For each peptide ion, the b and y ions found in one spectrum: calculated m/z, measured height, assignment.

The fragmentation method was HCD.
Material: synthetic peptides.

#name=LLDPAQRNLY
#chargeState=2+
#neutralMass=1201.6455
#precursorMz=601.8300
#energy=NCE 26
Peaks
182.081 | 79 = y1;
227.175 | 317 = b2;
295.165 | 27 = y2;
342.202 | 417 = b3;
382.706 | 9 = y6++;
431.233 | 515 = y7++;
439.255 | 6 = b4;
454.751 | 86 = b8++;
488.746 | 269 = y8++;
510.292 | 16 = b5;
511.293 | 187 = b9++;
545.288 | 42 = y9++;
565.309 | 59 = y4;
638.351 | 20 = b6;
693.368 | 67 = y5;
764.405 | 73 = y6;
794.452 | 14 = b7;
861.458 | 1000 = y7;
908.495 | 82 = b8;
976.485 | 759 = y8;
1021.579 | 51 = b9;
1089.569 | 53 = y9
$$$$

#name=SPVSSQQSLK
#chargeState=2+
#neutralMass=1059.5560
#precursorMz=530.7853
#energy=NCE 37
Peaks
147.113 | 121 = y1;
185.092 | 530 = b2;
260.197 | 53 = y2;
284.160 | 158 = b3;
347.229 | 158 = y3;
371.193 | 57 = b4;
438.743 | 3 = y8++;
475.287 | 101 = y4;
487.269 | 158 = y9++;
603.346 | 67 = y5;
690.378 | 243 = y6;
714.342 | 17 = b7;
777.410 | 1000 = y7;
801.374 | 8 = b8;
876.479 | 415 = y8;
973.531 | 21 = y9
$$$$

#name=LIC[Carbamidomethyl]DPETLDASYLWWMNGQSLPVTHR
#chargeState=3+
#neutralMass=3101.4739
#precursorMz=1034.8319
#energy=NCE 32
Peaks
175.119 | 248 = y1;
227.175 | 546 = b2;
312.178 | 133 = y2;
387.206 | 198 = b3;
413.226 | 338 = y3;
502.233 | 132 = b4;
609.347 | 1000 = y5;
713.356 | 99 = y12++;
722.431 | 137 = y6;
809.463 | 269 = y7;
829.376 | 98 = b7;
937.521 | 136 = y8;
987.986 | 61 = y16++;
994.543 | 448 = y9;
1023.504 | 59 = y17++;
1108.586 | 491 = y10;
1188.084 | 85 = y20++;
1239.626 | 487 = y11;
1301.131 | 214 = y22++;
1425.706 | 443 = y12;
1438.660 | 80 = y24++;
1611.785 | 282 = y13
$$$$

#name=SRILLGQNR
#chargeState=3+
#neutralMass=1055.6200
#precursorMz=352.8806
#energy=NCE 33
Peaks
175.119 | 644 = y1;
244.140 | 574 = b2;
289.162 | 214 = y2;
357.224 | 562 = b3;
417.220 | 194 = y3;
470.309 | 833 = b4;
474.242 | 1000 = y4;
583.393 | 75 = b5;
587.326 | 246 = y5
$$$$

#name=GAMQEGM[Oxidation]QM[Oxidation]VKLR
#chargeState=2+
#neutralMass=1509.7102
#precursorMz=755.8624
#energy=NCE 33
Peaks
129.066 | 67 = b2;
175.119 | 552 = y1;
260.106 | 1000 = b3;
288.203 | 528 = y2;
388.165 | 158 = b4;
416.298 | 616 = y3;
497.762 | 127 = y8++;
515.366 | 270 = y4;
517.208 | 181 = b5;
562.284 | 127 = y9++;
574.229 | 26 = b6;
626.313 | 193 = y10++;
662.402 | 149 = y5;
721.264 | 37 = b7;
727.352 | 49 = y12++;
790.460 | 239 = y6;
937.496 | 83 = y7;
994.517 | 645 = y8;
1123.560 | 542 = y9;
1251.618 | 178 = y10;
1336.606 | 48 = b12;
1382.659 | 26 = y11
$$$$

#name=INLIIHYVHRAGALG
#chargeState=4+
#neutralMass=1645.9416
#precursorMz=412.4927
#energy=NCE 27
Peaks
189.123 | 185 = y2;
228.134 | 1000 = b2;
341.218 | 484 = b3;
454.302 | 79 = b4;
473.945 | 80 = y13+++;
486.949 | 323 = b13+++;
540.789 | 410 = y10++;
544.320 | 92 = y6;
597.331 | 345 = y11++;
653.873 | 484 = y12++;
665.891 | 75 = b11++;
681.379 | 87 = y7;
694.401 | 161 = b12++;
710.415 | 118 = y13++;
729.920 | 501 = b13++;
780.448 | 127 = y8;
943.511 | 177 = y9
$$$$